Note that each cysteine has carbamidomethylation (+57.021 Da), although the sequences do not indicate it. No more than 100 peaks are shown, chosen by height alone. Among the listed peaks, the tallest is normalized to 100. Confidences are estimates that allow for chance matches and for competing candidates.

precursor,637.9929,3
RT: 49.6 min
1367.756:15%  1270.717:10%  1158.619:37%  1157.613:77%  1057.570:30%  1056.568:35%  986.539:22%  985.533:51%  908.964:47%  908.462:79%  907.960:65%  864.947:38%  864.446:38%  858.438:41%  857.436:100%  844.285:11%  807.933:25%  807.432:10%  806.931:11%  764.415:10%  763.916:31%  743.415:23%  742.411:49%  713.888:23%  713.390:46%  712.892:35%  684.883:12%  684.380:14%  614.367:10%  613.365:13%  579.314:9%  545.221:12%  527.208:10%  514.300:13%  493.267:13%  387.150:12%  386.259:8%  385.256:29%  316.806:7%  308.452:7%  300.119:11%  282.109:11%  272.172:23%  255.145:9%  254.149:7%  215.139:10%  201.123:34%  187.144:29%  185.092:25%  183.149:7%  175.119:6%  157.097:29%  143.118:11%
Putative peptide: PSDSTGPITAKDEVELPR
Confidence: 99%
PTMs: none | Molecular formula: C81H134N22O31 | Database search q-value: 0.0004
Fragment annotation: a2 157.097, y1 175.119, b2 185.092, internal IT-28 187.144, internal IT 215.139, y2-17 255.145, y2 272.172, b3-18 282.109, b3 300.119, y3 385.256, y3 iso1 386.259, b4 387.150, y8(2+) 493.267, y4 514.300, b6-18 527.208, b6 545.221, y10(2+) 579.314, y5 613.365, y5 iso1 614.367, y12(2+) 684.380, y12(2+) iso1 684.883, y13(2+) 712.892, y13(2+) iso1 713.390, y13(2+) iso2 713.888, y6 742.411, y6 iso1 743.415, y15(2+) 806.931, y15(2+) iso1 807.432, y7 857.436, y7 iso1 858.438, y16(2+) 864.446, y16(2+) iso1 864.947, y17(2+) 907.960, y17(2+) iso1 908.462, y17(2+) iso2 908.964, y8 985.533, y8 iso1 986.539, y9 1056.568, y9 iso1 1057.570, y10 1157.613, y10 iso1 1158.619, y12 1367.756

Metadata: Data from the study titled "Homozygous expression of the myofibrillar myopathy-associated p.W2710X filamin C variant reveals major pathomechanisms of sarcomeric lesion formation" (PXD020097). The sample material stems from Mus musculus. Digestion was done with trypsin. Analysis was carried out on Q Exactive.